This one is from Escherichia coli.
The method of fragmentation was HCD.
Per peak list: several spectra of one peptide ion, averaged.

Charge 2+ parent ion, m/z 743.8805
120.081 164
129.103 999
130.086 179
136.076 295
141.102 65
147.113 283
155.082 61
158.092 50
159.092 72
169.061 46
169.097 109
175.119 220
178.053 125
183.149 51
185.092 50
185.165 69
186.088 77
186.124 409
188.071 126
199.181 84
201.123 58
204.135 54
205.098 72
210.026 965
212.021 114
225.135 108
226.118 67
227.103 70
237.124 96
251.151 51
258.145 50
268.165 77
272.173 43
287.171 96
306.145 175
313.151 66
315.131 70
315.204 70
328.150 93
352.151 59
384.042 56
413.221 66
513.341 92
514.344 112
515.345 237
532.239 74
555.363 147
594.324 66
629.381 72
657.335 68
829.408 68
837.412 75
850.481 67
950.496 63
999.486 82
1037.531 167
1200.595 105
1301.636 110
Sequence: GKTYSINEGNYIK
Assignment confidence: 99%
Modified residues: none; Share of listed intensity explained: 38%; Protein: Fructose-1,6-bisphosphatase class 1 (fbp, P0A993); Species: Escherichia coli; Residues the ladder does not order: G1-K2, S5-I6, N7-E8, G9-I12
Fragment assignments: y1 (147.113) | y5 (594.324) | y7 (837.412) | y9 (1037.531) | y10 (1200.595) | y11 (1301.636) | b2 (186.124) | b3 (287.171) | y1-H2O (129.103) | y1-NH3 (130.086) | b2-NH3 (169.097) | int(TYS) (352.151) | imm Y (136.076)